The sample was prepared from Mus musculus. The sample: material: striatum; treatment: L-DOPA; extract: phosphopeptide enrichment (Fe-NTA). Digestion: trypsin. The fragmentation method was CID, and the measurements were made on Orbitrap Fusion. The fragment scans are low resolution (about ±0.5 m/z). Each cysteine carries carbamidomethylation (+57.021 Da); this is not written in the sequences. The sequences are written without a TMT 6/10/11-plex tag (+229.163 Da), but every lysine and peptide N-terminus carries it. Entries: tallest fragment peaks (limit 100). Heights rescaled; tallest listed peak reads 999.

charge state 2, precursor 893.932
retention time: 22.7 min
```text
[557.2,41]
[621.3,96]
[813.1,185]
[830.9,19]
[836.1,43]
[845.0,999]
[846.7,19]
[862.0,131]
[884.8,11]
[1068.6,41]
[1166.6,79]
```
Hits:
#1 M(+15.99)EDPQRS(+79.97)QNK (tentative)
Assigned peaks: y7 (1166.6) | b3 (621.3) | y7-H3PO4 (1068.6) | precursor-H3PO4 2+ (845.0)